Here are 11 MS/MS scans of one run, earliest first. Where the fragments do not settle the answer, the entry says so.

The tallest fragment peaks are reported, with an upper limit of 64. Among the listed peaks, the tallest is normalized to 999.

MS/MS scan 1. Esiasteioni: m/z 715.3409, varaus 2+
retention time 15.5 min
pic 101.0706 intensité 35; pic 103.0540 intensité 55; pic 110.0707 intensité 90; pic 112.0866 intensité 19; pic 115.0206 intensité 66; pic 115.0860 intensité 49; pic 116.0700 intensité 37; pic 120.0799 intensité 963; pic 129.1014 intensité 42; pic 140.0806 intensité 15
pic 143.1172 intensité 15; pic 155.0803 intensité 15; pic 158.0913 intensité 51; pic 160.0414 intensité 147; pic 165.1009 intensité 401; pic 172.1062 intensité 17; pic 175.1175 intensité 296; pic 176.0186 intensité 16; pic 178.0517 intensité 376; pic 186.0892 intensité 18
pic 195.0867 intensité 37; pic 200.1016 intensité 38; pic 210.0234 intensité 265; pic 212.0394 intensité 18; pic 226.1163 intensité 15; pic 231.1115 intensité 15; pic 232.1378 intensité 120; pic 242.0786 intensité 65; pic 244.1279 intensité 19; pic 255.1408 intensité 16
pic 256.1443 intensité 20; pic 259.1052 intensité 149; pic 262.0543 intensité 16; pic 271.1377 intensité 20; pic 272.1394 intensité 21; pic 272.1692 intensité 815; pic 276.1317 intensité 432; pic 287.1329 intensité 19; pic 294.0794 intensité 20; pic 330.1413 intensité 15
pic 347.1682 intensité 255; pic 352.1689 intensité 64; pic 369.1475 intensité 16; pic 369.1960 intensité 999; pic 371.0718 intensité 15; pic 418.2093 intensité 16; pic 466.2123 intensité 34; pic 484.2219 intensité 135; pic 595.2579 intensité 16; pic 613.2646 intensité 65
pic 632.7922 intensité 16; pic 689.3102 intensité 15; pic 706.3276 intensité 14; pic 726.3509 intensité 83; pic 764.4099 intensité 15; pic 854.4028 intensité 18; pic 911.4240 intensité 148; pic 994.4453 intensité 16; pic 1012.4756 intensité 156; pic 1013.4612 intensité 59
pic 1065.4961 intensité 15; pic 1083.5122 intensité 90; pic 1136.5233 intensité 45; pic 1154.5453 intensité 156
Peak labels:
m/z 175.1175: y1
m/z 232.1378: y2
m/z 369.1960: y3
m/z 484.2219: y4
m/z 613.2646: y5
m/z 726.3509: y6
m/z 854.4028: y7
m/z 911.4240: y8
m/z 1012.4756: y9
m/z 1083.5122: y10
m/z 1154.5453: y11
m/z 276.1317: b2
m/z 347.1682: b3
m/z 418.2093: b4
m/z 158.0913: y1-17
m/z 352.1689: y3-17
m/z 466.2123: y4-18
m/z 595.2579: y5-18
m/z 1065.4961: y10-18
m/z 259.1052: b2-17
m/z 330.1413: b3-17
m/z 706.3276: precursor-18^2
m/z 172.1062: internal-QA-28
m/z 195.0867: internal-HG
m/z 200.1016: internal-QA
m/z 226.1163: internal-AAT-18
m/z 244.1279: internal-AAT
m/z 271.1377: internal-QAA
m/z 287.1329: internal-TGQ
m/z 101.0706: Q immonium
m/z 110.0707: H immonium
m/z 112.0866: R-17 immonium
m/z 120.0799: F immonium
Peptide call: FQAATGQLEN[Deamidated]HGR
ID confidence: 0.99
Mass error: -5.1 ppm | Neutral mass: 1428.667 Da

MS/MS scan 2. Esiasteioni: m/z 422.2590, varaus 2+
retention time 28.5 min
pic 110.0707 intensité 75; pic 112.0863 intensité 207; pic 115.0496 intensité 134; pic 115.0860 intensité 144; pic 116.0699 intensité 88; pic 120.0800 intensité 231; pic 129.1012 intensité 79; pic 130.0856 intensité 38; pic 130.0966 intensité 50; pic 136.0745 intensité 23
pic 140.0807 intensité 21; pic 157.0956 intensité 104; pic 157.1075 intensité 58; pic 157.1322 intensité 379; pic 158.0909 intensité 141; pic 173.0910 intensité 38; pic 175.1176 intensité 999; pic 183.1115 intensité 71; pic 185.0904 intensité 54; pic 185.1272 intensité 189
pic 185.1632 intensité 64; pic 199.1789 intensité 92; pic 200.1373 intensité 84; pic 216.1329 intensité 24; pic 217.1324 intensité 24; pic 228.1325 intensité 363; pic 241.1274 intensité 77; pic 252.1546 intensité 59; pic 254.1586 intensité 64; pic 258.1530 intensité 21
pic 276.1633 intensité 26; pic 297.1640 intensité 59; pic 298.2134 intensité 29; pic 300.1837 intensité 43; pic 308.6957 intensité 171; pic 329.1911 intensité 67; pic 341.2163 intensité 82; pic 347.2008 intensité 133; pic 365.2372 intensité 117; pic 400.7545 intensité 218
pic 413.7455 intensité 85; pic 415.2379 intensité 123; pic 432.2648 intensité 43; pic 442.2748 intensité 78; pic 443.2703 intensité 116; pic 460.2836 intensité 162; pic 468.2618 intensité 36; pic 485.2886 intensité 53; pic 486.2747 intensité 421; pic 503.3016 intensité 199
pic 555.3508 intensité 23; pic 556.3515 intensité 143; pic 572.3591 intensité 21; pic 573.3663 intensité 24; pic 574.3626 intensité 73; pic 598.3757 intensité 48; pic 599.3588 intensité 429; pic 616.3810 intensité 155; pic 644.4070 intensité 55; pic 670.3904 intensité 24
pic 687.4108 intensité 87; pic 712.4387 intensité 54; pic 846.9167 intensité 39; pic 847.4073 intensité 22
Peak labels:
m/z 175.1176: y1
m/z 432.2648: y3
m/z 503.3016: y4
m/z 252.1546: y4^2
m/z 616.3810: y5
m/z 308.6957: y5^2
m/z 365.2372: y6^2
m/z 115.0496: b1
m/z 228.1325: b2
m/z 341.2163: b3
m/z 157.1075: y1-18
m/z 158.0909: y1-17
m/z 415.2379: y3-17
m/z 485.2886: y4-18
m/z 486.2747: y4-17
m/z 598.3757: y5-18
m/z 599.3588: y5-17
m/z 300.1837: y5-17^2
m/z 712.4387: y6-17
m/z 200.1373: a2
m/z 413.7455: precursor-17^2
m/z 157.1322: internal-LA-28
m/z 173.0910: internal-AT
m/z 185.1272: internal-LA
m/z 258.1530: internal-TR
m/z 329.1911: internal-ATR
m/z 442.2748: internal-LATR
m/z 112.0863: R-17 immonium
Peptide call: [Carbamyl]-AILATRR
ID confidence: 0.90
Mass error: -6.1 ppm | Neutral mass: 842.503 Da

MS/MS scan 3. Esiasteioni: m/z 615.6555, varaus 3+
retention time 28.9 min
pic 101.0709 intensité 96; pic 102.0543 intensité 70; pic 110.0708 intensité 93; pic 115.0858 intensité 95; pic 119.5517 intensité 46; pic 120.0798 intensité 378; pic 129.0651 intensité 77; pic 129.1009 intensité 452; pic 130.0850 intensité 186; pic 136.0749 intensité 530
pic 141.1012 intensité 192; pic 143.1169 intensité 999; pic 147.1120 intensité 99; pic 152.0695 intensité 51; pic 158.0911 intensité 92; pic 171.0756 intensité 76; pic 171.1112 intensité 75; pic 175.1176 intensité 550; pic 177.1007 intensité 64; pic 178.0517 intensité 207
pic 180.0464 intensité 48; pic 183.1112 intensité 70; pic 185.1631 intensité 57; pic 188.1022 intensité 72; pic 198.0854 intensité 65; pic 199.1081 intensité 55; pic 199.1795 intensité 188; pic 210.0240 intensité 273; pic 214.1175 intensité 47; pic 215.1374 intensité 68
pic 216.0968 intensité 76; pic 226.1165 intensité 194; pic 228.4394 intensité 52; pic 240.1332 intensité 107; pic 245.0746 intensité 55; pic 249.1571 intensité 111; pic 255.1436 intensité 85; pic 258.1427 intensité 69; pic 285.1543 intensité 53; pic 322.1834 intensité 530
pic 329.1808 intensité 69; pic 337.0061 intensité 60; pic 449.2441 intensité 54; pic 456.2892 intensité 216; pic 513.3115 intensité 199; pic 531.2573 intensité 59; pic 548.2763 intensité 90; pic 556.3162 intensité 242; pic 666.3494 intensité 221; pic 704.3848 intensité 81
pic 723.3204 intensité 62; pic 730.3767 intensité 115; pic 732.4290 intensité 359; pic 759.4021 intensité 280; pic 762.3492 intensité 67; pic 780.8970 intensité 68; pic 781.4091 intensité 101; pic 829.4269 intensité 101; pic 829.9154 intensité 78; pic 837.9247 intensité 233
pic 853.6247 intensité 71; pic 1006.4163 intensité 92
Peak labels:
m/z 175.1176: y1
m/z 322.1834: y2
m/z 226.1165: y3^2
m/z 548.2763: y4
m/z 704.3848: y5
m/z 666.3494: y10^2
m/z 730.3767: y11^2
m/z 780.8970: y12^2
m/z 837.9247: y13^2
m/z 171.1112: b2
m/z 285.1543: b3
m/z 158.0911: y1-17
m/z 531.2573: y4-17
m/z 143.1169: a2
m/z 329.1808: internal-INT
m/z 101.0709: Q immonium
m/z 102.0543: E immonium
m/z 120.0798: F immonium
Peptide call: GINTQVVK[Carbamidomethyl]EDRPEFR
ID confidence: 0.50
Lower-ranked matches: GINTQVVKED[Carbamidomethyl]RPEFR [0.10]; GINTQVVKE[Carbamidomethyl]DRPEFR [0.10]; another sequence or form [0.30]
Neutral mass: 1843.945 Da

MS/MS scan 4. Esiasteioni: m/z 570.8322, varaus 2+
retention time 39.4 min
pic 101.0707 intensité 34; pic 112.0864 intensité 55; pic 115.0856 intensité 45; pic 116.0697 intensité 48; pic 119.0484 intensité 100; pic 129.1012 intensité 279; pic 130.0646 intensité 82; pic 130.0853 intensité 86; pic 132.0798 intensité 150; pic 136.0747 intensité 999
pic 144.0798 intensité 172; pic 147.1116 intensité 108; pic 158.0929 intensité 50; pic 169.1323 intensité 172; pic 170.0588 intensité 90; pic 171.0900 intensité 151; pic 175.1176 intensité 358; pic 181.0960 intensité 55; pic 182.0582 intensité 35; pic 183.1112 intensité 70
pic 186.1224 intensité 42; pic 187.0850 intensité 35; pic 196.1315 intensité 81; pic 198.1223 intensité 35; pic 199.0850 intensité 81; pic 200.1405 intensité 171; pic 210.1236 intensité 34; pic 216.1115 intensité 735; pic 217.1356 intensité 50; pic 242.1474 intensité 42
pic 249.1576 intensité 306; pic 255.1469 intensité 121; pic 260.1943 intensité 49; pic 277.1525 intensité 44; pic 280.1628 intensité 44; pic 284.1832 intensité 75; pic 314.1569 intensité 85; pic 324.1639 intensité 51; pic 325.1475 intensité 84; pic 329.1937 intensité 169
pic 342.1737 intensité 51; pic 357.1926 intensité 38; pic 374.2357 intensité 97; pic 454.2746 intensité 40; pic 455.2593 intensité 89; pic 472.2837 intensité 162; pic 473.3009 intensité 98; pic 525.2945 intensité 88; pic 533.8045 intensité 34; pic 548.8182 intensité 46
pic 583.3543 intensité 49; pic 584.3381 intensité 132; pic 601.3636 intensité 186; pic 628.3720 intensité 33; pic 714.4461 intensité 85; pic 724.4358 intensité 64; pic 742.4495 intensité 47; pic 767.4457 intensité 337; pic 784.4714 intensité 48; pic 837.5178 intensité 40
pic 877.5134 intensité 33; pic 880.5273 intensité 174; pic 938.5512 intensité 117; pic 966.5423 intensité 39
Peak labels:
m/z 175.1176: y1
m/z 472.2837: y4
m/z 784.4714: y7
m/z 357.1926: b2
m/z 966.5423: b8
m/z 158.0929: y1-17
m/z 454.2746: y4-18
m/z 455.2593: y4-17
m/z 767.4457: y7-17
m/z 880.5273: y8-17
m/z 216.1115: a1
m/z 329.1937: a2
m/z 938.5512: a8
m/z 112.0864: R-17 immonium
Peptide call: [Carbamidomethyl]-WLGVRPTVR
ID confidence: 0.30
Lower-ranked matches: another sequence or form [0.70]
Neutral mass: 1139.650 Da

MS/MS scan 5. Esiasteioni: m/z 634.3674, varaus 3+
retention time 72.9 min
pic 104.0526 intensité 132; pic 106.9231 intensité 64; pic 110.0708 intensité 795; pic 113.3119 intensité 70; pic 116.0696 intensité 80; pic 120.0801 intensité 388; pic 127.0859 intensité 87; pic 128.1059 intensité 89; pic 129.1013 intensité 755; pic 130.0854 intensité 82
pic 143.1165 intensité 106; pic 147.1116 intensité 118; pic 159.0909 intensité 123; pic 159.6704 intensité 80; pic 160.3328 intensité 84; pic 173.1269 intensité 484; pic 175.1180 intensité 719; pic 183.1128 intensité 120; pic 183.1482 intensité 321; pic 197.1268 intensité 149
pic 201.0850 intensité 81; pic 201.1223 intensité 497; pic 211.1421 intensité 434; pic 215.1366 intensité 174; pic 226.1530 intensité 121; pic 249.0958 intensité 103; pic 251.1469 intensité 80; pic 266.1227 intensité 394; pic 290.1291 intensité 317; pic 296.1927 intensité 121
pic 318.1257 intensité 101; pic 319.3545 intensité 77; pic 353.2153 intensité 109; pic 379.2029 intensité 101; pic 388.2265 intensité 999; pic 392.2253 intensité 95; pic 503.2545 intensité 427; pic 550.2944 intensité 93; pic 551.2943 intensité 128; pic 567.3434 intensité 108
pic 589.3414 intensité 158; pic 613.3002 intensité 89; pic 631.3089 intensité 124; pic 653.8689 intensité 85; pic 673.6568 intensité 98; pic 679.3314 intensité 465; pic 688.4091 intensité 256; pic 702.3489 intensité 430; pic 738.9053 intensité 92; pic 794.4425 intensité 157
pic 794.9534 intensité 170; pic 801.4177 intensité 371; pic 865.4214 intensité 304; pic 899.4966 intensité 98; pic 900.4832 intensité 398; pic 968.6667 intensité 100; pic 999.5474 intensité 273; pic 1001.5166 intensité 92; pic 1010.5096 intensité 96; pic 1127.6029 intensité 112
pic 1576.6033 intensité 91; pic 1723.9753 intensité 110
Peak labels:
m/z 175.1180: y1
m/z 388.2265: y4
m/z 503.2545: y5
m/z 631.3089: y6
m/z 702.3489: y7
m/z 801.4177: y8
m/z 900.4832: y9
m/z 999.5474: y10
m/z 1127.6029: y11
m/z 794.4425: y15^2
m/z 201.1223: b2
m/z 183.1128: b2-18
m/z 296.1927: b3-18
m/z 173.1269: a2
m/z 183.1482: internal-IP-28
m/z 211.1421: internal-IP
m/z 251.1469: internal-IH
m/z 266.1227: internal-HQ
m/z 379.2029: internal-IHQ
m/z 589.3414: internal-PLIHQ
m/z 688.4091: internal-PLIHQV
m/z 110.0708: H immonium
Peptide call: ISIPLIHQVVVAQN[Deamidated]AAAR
ID confidence: 0.99
Mass error: -4.8 ppm | Neutral mass: 1900.080 Da

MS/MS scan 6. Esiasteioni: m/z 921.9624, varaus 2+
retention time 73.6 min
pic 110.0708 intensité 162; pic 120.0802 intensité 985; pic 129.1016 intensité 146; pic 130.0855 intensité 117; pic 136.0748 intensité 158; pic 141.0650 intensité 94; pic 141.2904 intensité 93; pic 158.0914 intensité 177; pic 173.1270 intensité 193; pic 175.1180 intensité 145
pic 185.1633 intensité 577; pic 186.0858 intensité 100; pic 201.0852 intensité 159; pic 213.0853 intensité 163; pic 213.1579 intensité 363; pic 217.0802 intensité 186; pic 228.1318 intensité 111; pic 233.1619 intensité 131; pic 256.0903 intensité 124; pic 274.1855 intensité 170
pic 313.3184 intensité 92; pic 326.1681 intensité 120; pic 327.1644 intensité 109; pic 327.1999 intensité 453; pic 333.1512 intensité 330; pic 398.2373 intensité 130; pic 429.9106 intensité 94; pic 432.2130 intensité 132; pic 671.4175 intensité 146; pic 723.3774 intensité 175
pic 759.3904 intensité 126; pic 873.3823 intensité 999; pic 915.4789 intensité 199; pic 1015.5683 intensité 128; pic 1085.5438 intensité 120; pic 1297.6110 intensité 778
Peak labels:
m/z 175.1180: y1
m/z 873.3823: y8
m/z 1297.6110: y12
m/z 213.1579: b2
m/z 327.1999: b3
m/z 398.2373: b4
m/z 158.0914: y1-17
m/z 185.1633: a2
m/z 186.0858: internal-NA
m/z 213.0853: internal-PD
m/z 228.1318: internal-IN
m/z 326.1681: internal-PDL
m/z 333.1512: internal-NAF
m/z 120.0802: F immonium
Peptide call: VINAFPDLVPGTEGC[Carbamidomethyl]PR isolated at M+1
ID confidence: 0.90
Neutral mass: 1841.910 Da (M+1 peak)

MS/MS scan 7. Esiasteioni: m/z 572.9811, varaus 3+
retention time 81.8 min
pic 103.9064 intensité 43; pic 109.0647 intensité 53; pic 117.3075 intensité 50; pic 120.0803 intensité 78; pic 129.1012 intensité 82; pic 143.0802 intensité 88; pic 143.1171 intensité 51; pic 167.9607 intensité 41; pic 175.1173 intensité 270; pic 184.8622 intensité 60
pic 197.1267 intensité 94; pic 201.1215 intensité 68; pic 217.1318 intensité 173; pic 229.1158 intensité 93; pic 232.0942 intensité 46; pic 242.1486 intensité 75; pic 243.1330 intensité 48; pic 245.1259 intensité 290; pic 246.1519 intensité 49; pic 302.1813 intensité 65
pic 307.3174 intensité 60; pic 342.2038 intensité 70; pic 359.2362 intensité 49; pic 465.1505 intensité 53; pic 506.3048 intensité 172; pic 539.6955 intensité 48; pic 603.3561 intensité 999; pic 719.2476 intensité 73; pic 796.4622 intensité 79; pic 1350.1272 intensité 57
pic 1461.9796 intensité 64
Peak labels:
m/z 175.1173: y1
m/z 246.1519: y2
m/z 359.2362: y3
m/z 506.3048: y4
m/z 603.3561: y5
m/z 302.1813: y5^2
m/z 143.0802: b2
m/z 242.1486: b3
m/z 197.1267: internal-VP
m/z 201.1215: internal-TV
m/z 217.1318: internal-PF-28
m/z 229.1158: internal-VE
m/z 243.1330: internal-EL
m/z 245.1259: internal-PF
m/z 120.0803: F immonium
Peptide call: AAVELLDGGSTVPFIAR isolated at M+1
ID confidence: 0.90
Neutral mass: 1715.921 Da (M+1 peak)

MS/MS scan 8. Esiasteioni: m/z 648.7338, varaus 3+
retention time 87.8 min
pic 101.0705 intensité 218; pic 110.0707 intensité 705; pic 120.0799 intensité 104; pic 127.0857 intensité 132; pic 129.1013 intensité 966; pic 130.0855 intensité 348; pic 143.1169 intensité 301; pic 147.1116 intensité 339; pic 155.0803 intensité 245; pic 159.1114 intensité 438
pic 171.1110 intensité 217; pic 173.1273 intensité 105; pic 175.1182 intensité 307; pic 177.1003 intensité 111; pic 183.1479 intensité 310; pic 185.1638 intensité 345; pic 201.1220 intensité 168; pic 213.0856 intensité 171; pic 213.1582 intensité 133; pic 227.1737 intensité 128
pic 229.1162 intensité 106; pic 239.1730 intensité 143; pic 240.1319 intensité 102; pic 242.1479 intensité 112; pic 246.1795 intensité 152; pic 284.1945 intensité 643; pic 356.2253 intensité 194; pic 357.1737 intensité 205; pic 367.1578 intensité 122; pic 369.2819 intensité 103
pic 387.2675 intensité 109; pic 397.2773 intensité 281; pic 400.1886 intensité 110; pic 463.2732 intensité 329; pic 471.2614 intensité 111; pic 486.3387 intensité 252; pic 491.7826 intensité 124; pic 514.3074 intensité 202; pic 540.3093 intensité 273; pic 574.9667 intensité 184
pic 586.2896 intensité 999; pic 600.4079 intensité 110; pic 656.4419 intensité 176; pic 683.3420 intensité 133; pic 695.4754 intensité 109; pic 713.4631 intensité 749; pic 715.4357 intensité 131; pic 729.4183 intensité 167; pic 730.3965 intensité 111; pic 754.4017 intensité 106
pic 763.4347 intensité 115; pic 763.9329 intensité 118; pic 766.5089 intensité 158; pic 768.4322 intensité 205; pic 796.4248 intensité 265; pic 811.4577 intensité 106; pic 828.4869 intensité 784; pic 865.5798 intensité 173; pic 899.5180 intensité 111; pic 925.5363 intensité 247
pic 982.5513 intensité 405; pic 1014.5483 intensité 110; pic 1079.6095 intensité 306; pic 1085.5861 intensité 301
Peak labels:
m/z 175.1182: y1
m/z 387.2675: y3
m/z 486.3387: y4
m/z 656.4419: y6
m/z 713.4631: y7
m/z 828.4869: y8
m/z 925.5363: y9
m/z 463.2732: y9^2
m/z 982.5513: y10
m/z 491.7826: y10^2
m/z 1079.6095: y11
m/z 540.3093: y11^2
m/z 171.1110: b2
m/z 284.1945: b3
m/z 397.2773: b4
m/z 695.4754: b7
m/z 766.5089: b8
m/z 865.5798: b9
m/z 811.4577: y8-17
m/z 143.1169: a2
m/z 369.2819: a4
m/z 356.2253: internal-KGAV
m/z 367.1578: internal-PGPN[Deamidated]
Peptide call: GLLLIKGAVPGPN[Deamidated]GGLVLVR
ID confidence: 0.99
Mass error: -7.0 ppm | Neutral mass: 1943.180 Da

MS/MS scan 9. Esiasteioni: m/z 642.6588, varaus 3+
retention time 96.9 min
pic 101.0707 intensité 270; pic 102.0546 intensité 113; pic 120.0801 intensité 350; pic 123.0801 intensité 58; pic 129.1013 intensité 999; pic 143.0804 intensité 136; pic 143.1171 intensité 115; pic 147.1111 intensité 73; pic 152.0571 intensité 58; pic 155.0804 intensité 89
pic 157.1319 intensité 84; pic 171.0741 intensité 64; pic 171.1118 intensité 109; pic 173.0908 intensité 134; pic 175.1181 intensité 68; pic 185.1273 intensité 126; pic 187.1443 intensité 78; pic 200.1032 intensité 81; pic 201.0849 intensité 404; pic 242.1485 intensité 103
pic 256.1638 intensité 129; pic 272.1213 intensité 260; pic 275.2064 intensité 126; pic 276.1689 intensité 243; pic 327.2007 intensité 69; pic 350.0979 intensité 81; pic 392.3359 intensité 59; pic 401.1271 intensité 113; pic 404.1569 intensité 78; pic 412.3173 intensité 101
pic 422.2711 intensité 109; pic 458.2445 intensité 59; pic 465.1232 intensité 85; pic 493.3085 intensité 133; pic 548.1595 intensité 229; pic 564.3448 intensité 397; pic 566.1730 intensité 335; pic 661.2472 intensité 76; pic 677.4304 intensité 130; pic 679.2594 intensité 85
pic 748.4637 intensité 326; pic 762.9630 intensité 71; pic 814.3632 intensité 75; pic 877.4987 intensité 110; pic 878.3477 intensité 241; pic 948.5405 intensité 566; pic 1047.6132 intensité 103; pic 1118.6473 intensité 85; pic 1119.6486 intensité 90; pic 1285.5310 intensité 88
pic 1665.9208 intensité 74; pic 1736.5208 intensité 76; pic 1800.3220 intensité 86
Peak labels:
m/z 147.1111: y1
m/z 275.2064: y2
m/z 422.2711: y3
m/z 493.3085: y4
m/z 564.3448: y5
m/z 677.4304: y6
m/z 748.4637: y7
m/z 877.4987: y8
m/z 948.5405: y9
m/z 1047.6132: y10
m/z 1118.6473: y11
m/z 350.0979: b3
m/z 465.1232: b4
m/z 566.1730: b5
m/z 679.2594: b6
m/z 878.3477: b8
m/z 129.1013: y1-18
m/z 171.0741: b2-64
m/z 401.1271: b4-64
m/z 548.1595: b5-18
m/z 661.2472: b6-18
m/z 143.0804: internal-AA
m/z 143.1171: internal-AV-28
m/z 157.1319: internal-AI-28
m/z 171.1118: internal-AV
m/z 173.0908: internal-AE-28
m/z 185.1273: internal-AI
m/z 200.1032: internal-QA
m/z 201.0849: internal-AE
m/z 242.1485: internal-LQ
m/z 256.1638: internal-AIA
m/z 272.1213: internal-AEA
m/z 276.1689: internal-FK
m/z 327.2007: internal-AIAA
m/z 101.0707: Q immonium
m/z 102.0546: E immonium
m/z 120.0801: F immonium
m/z 1119.6486: y11 M+1
Peptide call: M[Oxidation]SDDTLQAVAEAIAAFKK isolated at M+1
ID confidence: 0.99
Neutral mass: 1924.955 Da (M+1 peak)

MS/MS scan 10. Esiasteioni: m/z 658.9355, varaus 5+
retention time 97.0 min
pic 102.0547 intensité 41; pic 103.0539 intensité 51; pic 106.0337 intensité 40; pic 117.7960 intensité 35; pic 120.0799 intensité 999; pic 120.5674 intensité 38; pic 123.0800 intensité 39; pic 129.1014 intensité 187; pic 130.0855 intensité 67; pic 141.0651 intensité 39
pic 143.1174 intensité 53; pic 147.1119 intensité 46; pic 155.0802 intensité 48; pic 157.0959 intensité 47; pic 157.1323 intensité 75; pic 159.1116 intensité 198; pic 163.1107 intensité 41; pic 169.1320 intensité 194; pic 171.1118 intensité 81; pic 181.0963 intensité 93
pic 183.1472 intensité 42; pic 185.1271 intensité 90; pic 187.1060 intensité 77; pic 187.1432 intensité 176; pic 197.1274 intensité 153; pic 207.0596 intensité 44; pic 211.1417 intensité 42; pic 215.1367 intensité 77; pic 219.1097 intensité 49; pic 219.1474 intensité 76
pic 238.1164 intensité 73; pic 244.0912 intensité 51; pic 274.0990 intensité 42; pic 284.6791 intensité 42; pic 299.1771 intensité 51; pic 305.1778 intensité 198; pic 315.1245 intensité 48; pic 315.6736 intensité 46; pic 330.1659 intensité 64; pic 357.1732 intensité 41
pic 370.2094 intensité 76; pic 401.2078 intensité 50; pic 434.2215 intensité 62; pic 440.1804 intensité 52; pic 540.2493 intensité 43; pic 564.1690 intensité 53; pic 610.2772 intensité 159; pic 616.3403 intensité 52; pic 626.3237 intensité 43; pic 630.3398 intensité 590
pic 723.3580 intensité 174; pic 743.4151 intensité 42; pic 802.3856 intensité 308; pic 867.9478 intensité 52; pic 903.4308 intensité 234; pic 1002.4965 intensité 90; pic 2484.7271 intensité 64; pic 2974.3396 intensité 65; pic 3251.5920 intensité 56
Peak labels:
m/z 147.1119: y1
m/z 305.1778: y3
m/z 434.2215: y4
m/z 630.3398: y6
m/z 315.6736: y6^2
m/z 802.3856: y8
m/z 903.4308: y9
m/z 1002.4965: y10
m/z 185.1271: b2
m/z 370.2094: b4
m/z 129.1014: y1-18
m/z 130.0855: y1-17
m/z 610.2772: b7-17
m/z 723.3580: b8-17
m/z 157.1323: a2
m/z 143.1174: internal-GI-28
m/z 155.0802: internal-GP
m/z 169.1320: internal-PV-28
m/z 171.1118: internal-GI
m/z 187.1432: internal-IT-28
m/z 197.1274: internal-PV
m/z 215.1367: internal-IT
m/z 219.1097: internal-FA
m/z 244.0912: internal-NE
m/z 274.0990: internal-TGD
m/z 315.1245: internal-ANE
m/z 357.1732: internal-DQL
m/z 102.0547: E immonium
m/z 120.0799: F immonium
Peptide call: IAANEAGITLDDQLFAGPTAVAFVTGDPVESAK isolated at M+2
ID confidence: 0.85
Lower-ranked matches: another sequence or form [0.15]
Neutral mass: 3289.641 Da (M+2 peak)

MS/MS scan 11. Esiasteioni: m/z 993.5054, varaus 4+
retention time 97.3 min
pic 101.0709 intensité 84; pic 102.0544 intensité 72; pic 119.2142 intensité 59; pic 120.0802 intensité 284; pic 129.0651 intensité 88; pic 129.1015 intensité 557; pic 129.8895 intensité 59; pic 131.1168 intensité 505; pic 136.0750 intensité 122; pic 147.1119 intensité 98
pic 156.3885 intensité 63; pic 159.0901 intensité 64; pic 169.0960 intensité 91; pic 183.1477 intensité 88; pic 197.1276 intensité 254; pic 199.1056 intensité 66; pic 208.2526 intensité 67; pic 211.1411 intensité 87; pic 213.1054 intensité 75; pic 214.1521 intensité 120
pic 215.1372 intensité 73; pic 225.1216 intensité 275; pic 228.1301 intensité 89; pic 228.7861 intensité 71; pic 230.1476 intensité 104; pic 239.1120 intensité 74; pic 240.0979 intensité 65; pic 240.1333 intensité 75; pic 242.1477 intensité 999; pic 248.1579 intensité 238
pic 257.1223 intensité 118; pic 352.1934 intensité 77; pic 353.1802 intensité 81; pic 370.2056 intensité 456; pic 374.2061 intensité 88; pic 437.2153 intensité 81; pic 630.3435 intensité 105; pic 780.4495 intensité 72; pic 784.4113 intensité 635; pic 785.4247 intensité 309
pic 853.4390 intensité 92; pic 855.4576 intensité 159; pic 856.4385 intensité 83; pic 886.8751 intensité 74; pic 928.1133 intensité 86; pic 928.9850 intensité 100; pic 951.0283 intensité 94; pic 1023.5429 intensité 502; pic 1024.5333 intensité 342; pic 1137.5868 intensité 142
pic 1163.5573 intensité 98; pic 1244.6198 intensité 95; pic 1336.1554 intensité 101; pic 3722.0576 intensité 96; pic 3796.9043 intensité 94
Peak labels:
m/z 147.1119: y1
m/z 248.1579: y2
m/z 784.4113: y6
m/z 855.4576: y7
m/z 1023.5429: y9
m/z 1137.5868: y10
m/z 928.9850: y16^2
m/z 242.1477: b2
m/z 370.2056: b3
m/z 129.1015: y1-18
m/z 230.1476: y2-18
m/z 225.1216: b2-17
m/z 352.1934: b3-18
m/z 353.1802: b3-17
m/z 853.4390: b8-18
m/z 214.1521: a2
m/z 169.0960: internal-PA
m/z 183.1477: internal-PI-28
m/z 197.1276: internal-IT-18
m/z 211.1411: internal-PI
m/z 215.1372: internal-IT
m/z 228.1301: internal-LN
m/z 240.1333: internal-PAA
m/z 257.1223: internal-QQ
m/z 374.2061: internal-PIY
m/z 101.0709: Q immonium
m/z 102.0544: E immonium
m/z 136.0750: Y immonium
m/z 159.0901: W immonium
Peptide call: IQQITDTAEATKAWAELNEYISKEVNPAAPIYYTK isolated at M+1
ID confidence: 0.80
Lower-ranked matches: IQQITDTAEATKAWAELN[Deamidated]EYISKEVNPAAPIYYTK [0.10]
Neutral mass: 3969.992 Da (M+1 peak)

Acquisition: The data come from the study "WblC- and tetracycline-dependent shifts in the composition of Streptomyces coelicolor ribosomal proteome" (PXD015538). Sampled organism(s): Streptomyces coelicolor A3(2). The study tests whether the antibiotic-responsive transcription factor WblC (WhiB7) changes the protein composition of ribosomes during tetracycline stress in Streptomyces coelicolor. 70S ribosome fractions from untreated wild type, tetracycline-treated wild type and tetracycline-treated ΔwblC cells were compared by label-free quantitative proteomics. Sample conditions: strain: A3(2); material: 70S ribosome fraction; genotype: wblC deletion mutant; treatment: tetracycline; dose: 0.25 µg/ml; time: 2 h. The proteins underwent trypsin digestion. Data were collected with HCD fragmentation on Q Exactive.